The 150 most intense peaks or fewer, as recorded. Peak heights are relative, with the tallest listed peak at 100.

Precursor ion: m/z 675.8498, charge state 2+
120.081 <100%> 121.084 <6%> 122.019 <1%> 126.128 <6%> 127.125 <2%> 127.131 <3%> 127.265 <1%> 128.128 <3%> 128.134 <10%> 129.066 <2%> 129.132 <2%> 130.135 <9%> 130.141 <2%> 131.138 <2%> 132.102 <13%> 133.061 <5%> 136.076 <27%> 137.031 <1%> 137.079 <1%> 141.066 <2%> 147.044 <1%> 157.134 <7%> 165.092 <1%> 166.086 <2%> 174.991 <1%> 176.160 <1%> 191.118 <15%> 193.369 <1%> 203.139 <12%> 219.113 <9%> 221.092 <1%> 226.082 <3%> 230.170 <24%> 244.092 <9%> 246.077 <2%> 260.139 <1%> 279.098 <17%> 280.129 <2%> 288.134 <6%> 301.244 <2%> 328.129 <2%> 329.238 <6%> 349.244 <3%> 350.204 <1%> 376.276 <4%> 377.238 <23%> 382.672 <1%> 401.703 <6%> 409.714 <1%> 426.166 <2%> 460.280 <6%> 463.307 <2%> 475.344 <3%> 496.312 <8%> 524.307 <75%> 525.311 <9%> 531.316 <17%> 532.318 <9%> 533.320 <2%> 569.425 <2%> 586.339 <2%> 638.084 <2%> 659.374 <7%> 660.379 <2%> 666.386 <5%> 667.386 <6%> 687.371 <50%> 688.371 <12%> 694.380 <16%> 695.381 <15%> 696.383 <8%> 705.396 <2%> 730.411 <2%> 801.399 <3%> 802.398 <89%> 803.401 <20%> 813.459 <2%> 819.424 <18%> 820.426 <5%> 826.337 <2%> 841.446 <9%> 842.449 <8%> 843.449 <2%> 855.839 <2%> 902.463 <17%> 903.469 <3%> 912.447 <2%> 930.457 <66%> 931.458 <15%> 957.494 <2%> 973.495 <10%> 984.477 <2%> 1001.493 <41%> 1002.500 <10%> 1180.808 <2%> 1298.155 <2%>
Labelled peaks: 120.081 Imm-F; 121.084 Imm-F isotope; 126.128 tag reporter; 127.125 tag reporter; 127.131 tag reporter; 128.128 tag reporter; 128.134 tag reporter; 129.132 tag reporter; 130.135 tag reporter; 130.141 tag reporter; 131.138 tag reporter; 132.102 y1; 136.076 Imm-Y; 137.079 Imm-Y isotope; 191.118 int(AF-CO); 203.139 y2; 219.113 int(AF); 230.170 cleaved tag; 244.092 int(DQ); 279.098 int(YD); 349.244 a1; 350.204 y3; 377.238 b1; 426.166 int(FYD); 496.312 a2; 524.307 b2; 525.311 b2 isotope; 659.374 a3; 660.379 a3 isotope; 687.371 b3; 688.371 b3 isotope; 802.398 b4; 803.401 b4 isotope; 902.463 a5; 903.469 a5 isotope; 912.447 b5-H2O; 930.457 b5; 931.458 b5 isotope; 973.495 a6; 1001.493 b6; 1002.500 b6 isotope
Rank 1: (tmt)-FFYDQAFAI, 0.99
Calculated mass: 1349.6859 Da | Cleavages seen: 8 of 8 | Observed mass: 1349.685 Da | Termini: one end was not made by the enzyme | Residues whose order the peaks leave open: none

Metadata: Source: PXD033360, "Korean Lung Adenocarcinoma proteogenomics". The sample was prepared from Homo sapiens. Recorded for this sample: material: lung tissue; clinical group: never-smoker lung adenocarcinoma without EGFR or ALK alteration; extract: tryptic peptides, high-pH reversed-phase fraction, global proteome; fraction: 10. Digestion: trypsin. Acquired on Q Exactive with HCD.